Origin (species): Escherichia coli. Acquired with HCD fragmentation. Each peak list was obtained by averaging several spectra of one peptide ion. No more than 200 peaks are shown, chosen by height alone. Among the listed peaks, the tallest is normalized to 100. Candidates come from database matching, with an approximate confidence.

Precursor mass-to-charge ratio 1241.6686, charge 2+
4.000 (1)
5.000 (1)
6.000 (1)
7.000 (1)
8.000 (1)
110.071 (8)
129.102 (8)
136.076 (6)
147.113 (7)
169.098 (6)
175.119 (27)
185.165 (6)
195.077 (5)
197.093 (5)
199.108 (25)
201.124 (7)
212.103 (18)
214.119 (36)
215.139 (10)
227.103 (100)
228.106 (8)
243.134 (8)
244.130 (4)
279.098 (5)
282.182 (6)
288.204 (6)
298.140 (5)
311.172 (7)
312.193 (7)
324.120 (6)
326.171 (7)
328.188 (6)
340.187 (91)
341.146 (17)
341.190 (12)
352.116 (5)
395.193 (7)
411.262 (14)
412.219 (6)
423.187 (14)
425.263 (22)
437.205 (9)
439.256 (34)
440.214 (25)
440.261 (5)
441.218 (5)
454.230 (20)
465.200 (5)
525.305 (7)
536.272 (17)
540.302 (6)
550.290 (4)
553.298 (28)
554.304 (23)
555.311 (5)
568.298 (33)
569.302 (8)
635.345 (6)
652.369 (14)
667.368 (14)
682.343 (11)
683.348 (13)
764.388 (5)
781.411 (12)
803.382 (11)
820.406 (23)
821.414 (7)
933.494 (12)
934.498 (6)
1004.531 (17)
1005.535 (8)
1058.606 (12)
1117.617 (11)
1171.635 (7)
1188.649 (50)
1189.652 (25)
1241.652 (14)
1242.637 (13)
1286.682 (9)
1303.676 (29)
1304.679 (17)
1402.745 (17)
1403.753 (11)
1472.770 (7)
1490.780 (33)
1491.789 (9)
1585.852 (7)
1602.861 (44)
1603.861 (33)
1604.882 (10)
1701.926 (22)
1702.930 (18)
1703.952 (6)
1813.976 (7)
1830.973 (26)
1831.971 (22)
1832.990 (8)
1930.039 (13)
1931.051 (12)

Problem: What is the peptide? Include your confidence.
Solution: VNPELVEVLSVDALAIHEEHLR
Confidence: very high, 99%

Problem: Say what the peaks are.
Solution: 110.071: H immonium, 175.119: y1, 197.093: b2-NH3, 199.108: PE-CO internal, 201.124: LS internal, 212.103: NP internal, 214.119: b2, 215.139: EL-CO internal, 227.103: PE internal, 228.106: PE internal iso1, 243.134: EL internal, 288.204: y2, 311.172: b3, 328.188: VEV internal, 340.187: PEL internal, 341.146: NPE internal, 341.190: PEL internal iso1, 412.219: a4, 423.187: b4-NH3, 425.263: y3, 439.256: PELV internal, 440.214: b4, 440.261: PELV internal iso1, 441.218: b4 iso1, 454.230: NPEL internal, 525.305: a5, 536.272: b5-NH3, 553.298: b5, 568.298: PELVE internal, 569.302: PELVE internal iso1, 635.345: b6-NH3, 652.369: b6, 667.368: PELVEV internal, 683.348: y5, 764.388: b7-NH3, 781.411: b7, 803.382: y6-NH3, 820.406: y6, 821.414: y6 iso1, 933.494: y7, 934.498: y7 iso1, 1004.531: y8, 1005.535: y8 iso1, 1117.617: y9, 1188.649: y10, 1189.652: y10 iso1, 1303.676: y11, 1304.679: y11 iso1, 1402.745: y12, 1403.753: y12 iso1, 1602.861: y14, 1603.861: y14 iso1, 1604.882: y14 iso2, 1701.926: y15, 1702.930: y15 iso1, 1703.952: y15 iso2, 1830.973: y16, 1831.971: y16 iso1, 1832.990: y16 iso2, 1930.039: y17, 1931.051: y17 iso1

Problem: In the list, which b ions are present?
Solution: b2, b3, b4, b5, b6 and b7.